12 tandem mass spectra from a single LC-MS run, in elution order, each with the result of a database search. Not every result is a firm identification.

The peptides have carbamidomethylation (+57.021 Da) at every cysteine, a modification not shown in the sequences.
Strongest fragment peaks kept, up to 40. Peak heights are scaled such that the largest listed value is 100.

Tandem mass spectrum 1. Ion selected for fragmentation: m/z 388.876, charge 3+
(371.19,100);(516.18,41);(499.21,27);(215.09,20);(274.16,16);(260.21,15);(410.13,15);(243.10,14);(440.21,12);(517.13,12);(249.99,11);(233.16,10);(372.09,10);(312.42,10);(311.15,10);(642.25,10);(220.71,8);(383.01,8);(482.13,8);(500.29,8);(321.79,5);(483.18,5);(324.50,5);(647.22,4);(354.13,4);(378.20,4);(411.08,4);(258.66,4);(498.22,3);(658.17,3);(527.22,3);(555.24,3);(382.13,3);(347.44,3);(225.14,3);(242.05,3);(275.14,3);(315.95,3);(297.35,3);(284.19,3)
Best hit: QAE(-h2o)VISDHRK
Confidence: good, 85%
PTMs: dehydration on E3 | Elemental formula: C49H81N17O16 | Bond coverage: 5 of 9 | Order not fixed by the main ion series: Q1-E3, H8-K10
Ions assigned: y5+++ = 215.09, y3++ = 220.71, b3+ = 311.15, y5++ = 321.79, y6++ = 378.20, parent-H2O+++ = 383.01, b4+ = 410.13, b4+ isotope = 411.08, y3+ = 440.21, y4+ = 555.24, y5+ = 642.25

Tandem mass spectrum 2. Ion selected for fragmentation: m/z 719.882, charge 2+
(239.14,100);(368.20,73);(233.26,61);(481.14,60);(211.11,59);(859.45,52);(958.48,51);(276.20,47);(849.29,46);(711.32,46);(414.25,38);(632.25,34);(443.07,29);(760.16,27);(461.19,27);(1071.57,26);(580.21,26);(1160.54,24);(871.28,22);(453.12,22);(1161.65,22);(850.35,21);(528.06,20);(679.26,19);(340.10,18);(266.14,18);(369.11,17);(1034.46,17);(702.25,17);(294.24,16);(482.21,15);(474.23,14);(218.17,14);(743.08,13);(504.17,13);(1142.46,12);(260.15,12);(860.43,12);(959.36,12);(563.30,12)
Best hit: QQE(-h2o)IVVQGAVETR
Confidence: good, 85%
PTMs: dehydration on E3 | Elemental formula: C61H103N19O21 | Bond coverage: 8 of 12 | Order not fixed by the main ion series: Q1-E3, G8-A9, T12-R13
Ions assigned: b2-H2O+ = 239.14, y2+ = 276.20, a3+ = 340.10, b3+ = 368.20, b3+ isotope = 369.11, a4+ = 453.12, b4+ = 481.14, b4+ isotope = 482.21, y4+ = 504.17, b5-NH3+ = 563.30, b5+ = 580.21, y6+ = 632.25, b6+ = 679.26, y8+ = 859.45, y8+ isotope = 860.43, y9+ = 958.48, y9+ isotope = 959.36, b10+ = 1034.46, y10+ = 1071.57

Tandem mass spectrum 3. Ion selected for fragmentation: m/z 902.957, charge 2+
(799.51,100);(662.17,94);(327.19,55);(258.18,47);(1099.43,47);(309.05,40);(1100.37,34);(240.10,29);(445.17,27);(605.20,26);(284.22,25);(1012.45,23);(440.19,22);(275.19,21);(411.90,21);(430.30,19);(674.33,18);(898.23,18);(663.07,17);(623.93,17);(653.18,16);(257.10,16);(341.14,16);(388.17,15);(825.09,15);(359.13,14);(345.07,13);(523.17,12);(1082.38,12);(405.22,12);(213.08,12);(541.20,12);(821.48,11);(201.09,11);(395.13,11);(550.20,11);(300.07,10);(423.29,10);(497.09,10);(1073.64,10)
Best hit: GVTSLTFSNVHGCGLQK
Confidence: firm, 99%
PTMs: only the fixed ones | Elemental formula: C77H125N23O25S | Bond coverage: 14 of 16 | Order not fixed by the main ion series: G1-V2, Q16-K17
Ions assigned: b3-H2O+ = 240.10, y2-H2O+ = 257.10, b3+ = 258.18, y2+ = 275.19, b4-H2O+ = 327.19, b4+ = 345.07, y3+ = 388.17, a5+ = 430.30, b5-H2O+ = 440.19, y4+ = 445.17, b6-H2O+ = 541.20, y10++ = 550.20, y5+ = 605.20, y11++ = 623.93, y6+ = 662.17, y6+ isotope = 663.07, y12++ = 674.33, y7+ = 799.51, y15++ = 825.09, y8+ = 898.23, y9+ = 1012.45, y10-NH3+ = 1082.38, y10+ = 1099.43, y10+ isotope = 1100.37

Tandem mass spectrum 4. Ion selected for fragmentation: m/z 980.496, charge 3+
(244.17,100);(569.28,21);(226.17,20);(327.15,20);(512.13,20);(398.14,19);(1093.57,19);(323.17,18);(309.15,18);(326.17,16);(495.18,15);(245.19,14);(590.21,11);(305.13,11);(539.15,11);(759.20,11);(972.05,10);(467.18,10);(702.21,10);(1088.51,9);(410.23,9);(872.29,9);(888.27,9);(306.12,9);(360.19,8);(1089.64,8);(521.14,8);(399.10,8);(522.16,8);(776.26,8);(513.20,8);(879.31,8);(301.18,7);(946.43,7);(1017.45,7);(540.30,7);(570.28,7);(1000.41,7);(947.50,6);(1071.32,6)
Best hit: PTQANPQGGISNQEAPIHVSNVMPLDPK
Confidence: good, 90%
PTMs: none | Elemental formula: C126H203N37O42S | Bond coverage: 9 of 27 | Order not fixed by the main ion series: P1-Q3, P6-N12, Q13-E14, A15-V19, S20-N21, V22-M23, P24-D26, P27-K28
Ions assigned: y2-H2O+ = 226.17, y2+ = 244.17, b3-H2O+ = 309.15, b3+ = 327.15, b4+ = 398.14, b5-NH3+ = 495.18, b5+ = 512.13, b5+ isotope = 513.20, y5+ = 569.28, y5+ isotope = 570.28, y14++ = 759.20, b8-H2O+ = 776.26, y16++ = 888.27, b10-H2O+ = 946.43, y9+ = 1000.41, b21++ = 1071.32

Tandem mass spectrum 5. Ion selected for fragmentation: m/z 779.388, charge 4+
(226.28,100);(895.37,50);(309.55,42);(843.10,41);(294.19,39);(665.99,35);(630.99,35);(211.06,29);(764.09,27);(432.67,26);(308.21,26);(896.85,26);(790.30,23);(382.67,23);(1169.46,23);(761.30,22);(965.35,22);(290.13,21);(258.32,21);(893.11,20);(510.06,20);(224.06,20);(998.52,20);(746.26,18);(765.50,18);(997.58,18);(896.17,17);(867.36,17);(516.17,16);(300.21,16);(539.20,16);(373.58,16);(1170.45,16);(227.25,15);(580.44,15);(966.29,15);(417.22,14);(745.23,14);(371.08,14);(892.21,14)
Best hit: HGLHATFMPKPLFGVNGSGM(ox)HCNLSLFK at M+1
Confidence: fair, 80%
Could also be: HGLHATFMPKPLFGVN(deam)GSGM(ox)HCNLSLFK (speculative, 5%)
Ions assigned (first sequence): b3-H2O+ = 290.13, y2+ = 294.19, b3+ = 308.21, b6++ = 309.55, b7++ = 382.67, a4+ = 417.22, y8++ = 510.06, b5+ = 516.17, b12++ = 665.99, b21+++ = 745.23, b7-H2O+ = 746.26, y14++ = 790.30, y16++ = 892.21, b8+ = 895.37, b8+ isotope = 896.17, y18++ = 997.58

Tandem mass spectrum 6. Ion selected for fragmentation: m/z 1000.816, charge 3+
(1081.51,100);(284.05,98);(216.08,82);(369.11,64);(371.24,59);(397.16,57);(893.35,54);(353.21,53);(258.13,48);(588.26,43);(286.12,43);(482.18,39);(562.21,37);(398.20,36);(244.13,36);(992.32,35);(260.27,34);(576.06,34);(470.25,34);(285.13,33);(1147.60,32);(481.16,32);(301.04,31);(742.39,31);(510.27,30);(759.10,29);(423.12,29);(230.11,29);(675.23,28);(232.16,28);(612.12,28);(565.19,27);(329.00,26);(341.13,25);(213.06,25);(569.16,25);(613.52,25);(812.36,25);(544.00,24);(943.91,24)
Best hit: unknown

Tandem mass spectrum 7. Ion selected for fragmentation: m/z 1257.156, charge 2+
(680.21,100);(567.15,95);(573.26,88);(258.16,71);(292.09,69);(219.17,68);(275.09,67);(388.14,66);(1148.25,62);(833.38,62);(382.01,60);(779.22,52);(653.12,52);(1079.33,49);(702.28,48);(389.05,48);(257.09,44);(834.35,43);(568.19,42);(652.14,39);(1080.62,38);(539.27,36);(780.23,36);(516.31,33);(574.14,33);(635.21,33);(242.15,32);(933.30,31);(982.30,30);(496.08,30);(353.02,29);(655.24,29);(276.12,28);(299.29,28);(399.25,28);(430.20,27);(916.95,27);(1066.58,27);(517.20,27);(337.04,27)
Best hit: AFYQGIVSDKPQVFVMEGQLQK at M+1
Confidence: good, 95%
PTMs: none | Elemental formula: C115H178N28O33S | Bond coverage: 11 of 21 | Order not fixed by the main ion series: A1-Y3, Q4-G5, S8-V13, F14-V15, Q21-K22
Ions assigned: y2-H2O+ = 257.09, y2+ = 275.09, b3+ = 382.01, y3+ = 388.14, y4+ = 516.31, b5+ = 567.15, b5+ isotope = 568.19, y5+ = 573.26, y5+ isotope = 574.14, b6+ = 680.21, y6+ = 702.28, b7+ = 779.22, y7+ = 833.38, y7+ isotope = 834.35, y16++ = 916.95, y9+ = 1079.33

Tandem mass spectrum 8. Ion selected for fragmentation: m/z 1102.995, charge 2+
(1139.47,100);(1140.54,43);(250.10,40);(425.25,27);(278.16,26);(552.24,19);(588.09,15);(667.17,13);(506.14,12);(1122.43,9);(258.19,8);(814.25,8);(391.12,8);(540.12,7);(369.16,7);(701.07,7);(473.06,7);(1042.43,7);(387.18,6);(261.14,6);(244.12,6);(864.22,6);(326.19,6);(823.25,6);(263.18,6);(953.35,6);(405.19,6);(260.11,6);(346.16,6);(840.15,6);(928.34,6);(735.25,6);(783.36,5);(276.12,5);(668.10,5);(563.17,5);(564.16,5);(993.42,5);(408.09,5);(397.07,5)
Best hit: NYFDQN(deam)GILPNNFDFEEK
Confidence: good, 95%
PTMs: deamidation on N6 | Elemental formula: C100H137N23O34 | Bond coverage: 14 of 17 | Order not fixed by the main ion series: N1-Y2, Q5-N6, E17-K18
Ions assigned: a2+ = 250.10, y2-H2O+ = 258.19, b2-H2O+ = 260.11, b2-NH3+ = 261.14, y2+ = 276.12, b2+ = 278.16, y3-H2O+ = 387.18, a3+ = 397.07, y3+ = 405.19, b3-NH3+ = 408.09, b3+ = 425.25, b4+ = 540.12, y4+ = 552.24, y5+ = 667.17, b6+ = 783.36, y6+ = 814.25, b7-NH3+ = 823.25, b7+ = 840.15, y7+ = 928.34, b8+ = 953.35, y8+ = 1042.43, y9-NH3+ = 1122.43, y9+ = 1139.47, y9+ isotope = 1140.54

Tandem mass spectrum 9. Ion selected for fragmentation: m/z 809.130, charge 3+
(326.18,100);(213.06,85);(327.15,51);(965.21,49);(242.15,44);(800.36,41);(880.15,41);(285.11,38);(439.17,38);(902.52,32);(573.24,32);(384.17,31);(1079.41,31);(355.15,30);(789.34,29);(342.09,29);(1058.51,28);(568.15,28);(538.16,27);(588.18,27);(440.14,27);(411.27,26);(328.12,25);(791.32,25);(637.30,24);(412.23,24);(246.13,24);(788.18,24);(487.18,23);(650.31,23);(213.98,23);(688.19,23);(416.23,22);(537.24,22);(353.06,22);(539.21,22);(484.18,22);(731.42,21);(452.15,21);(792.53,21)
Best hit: no confident match

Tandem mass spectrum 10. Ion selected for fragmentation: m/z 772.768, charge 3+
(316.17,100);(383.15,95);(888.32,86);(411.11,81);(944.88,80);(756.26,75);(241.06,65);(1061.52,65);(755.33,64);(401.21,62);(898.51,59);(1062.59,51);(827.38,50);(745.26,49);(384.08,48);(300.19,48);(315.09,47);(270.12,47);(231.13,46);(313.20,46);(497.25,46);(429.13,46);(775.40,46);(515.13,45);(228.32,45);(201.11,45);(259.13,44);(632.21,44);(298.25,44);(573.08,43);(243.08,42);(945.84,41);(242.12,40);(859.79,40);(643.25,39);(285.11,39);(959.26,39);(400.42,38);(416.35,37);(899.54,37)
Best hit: EEGILGGISSGAAIYAALQVAK(but)K
Confidence: good, 85%
PTMs: butyrylation on K22 | Elemental formula: C104H174N26O33 | Bond coverage: 10 of 22 | Order not fixed by the main ion series: G3-I4, G7-I14, V20-K23
Ions assigned: b2+ = 259.13, b4-H2O+ = 411.11, b4+ = 429.13, y4-H2O+ = 497.25, y4+ = 515.13, y5+ = 643.25, b16++ = 745.26, y6+ = 756.26, y7+ = 827.38, y17++ = 859.79, y18++ = 888.32, y8+ = 898.51, y8+ isotope = 899.54, y19++ = 944.88, y9+ = 1061.52, y9+ isotope = 1062.59

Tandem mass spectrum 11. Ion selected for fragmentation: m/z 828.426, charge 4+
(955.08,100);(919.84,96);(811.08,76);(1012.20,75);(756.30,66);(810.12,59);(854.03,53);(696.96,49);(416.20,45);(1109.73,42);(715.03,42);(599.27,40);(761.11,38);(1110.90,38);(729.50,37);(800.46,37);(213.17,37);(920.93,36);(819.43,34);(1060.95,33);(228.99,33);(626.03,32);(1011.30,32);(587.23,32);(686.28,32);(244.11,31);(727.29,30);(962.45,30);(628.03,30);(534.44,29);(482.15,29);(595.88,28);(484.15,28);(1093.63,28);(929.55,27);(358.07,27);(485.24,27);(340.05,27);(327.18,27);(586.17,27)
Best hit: QDLSEKYDIPVLAMSVESMRESDVLSVLR at M+1
Confidence: fair, 75%
Could also be: Q(deam)DLSEKYDIPVLAMSVESMRESDVLSVLR (speculative, 15%)
Ions assigned (first sequence): b2+ = 244.11, b3-NH3+ = 340.05, y5+ = 587.23, y6+ = 686.28, y13++ = 761.11, y15++ = 854.03, y16++ = 919.84, y17++ = 955.08, y18++ = 1011.30, y19++ = 1060.95, y20++ = 1109.73

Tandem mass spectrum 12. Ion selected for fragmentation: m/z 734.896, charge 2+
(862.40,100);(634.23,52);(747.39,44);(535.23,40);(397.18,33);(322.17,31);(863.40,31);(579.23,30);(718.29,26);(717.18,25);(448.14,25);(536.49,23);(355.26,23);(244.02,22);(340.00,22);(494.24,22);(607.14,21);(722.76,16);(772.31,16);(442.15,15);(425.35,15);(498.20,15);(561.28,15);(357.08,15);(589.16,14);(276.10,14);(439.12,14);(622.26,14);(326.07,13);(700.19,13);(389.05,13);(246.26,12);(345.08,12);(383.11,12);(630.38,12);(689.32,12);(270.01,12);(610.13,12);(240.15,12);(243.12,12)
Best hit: EID(-h2o)GPIDIVNVFR
Confidence: fair, 75%
Could also be: E(-h2o)IDGPIDIVNVFR (speculative, 10%)
Ions assigned (first sequence): b2+ = 243.12, y2+ = 322.17, b3+ = 340.00, b4+ = 397.18, b5+ = 494.24, y4+ = 535.23, b6-H2O+ = 589.16, b6+ = 607.14, y5+ = 634.23, y6+ = 747.39, y7+ = 862.40, y7+ isotope = 863.40

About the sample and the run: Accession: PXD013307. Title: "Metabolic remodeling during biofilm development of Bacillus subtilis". Sample species: Bacillus subtilis subsp. subtilis NCIB 3610 = ATCC 6051 = DSM 10. Conditions of this sample: strain: NCIB 3610; material: pellicle biofilm cells; time: 32 h. Enzyme: trypsin. Fragmentation type: HCD. Low-resolution MS/MS; allow 0.5 m/z on fragment masses.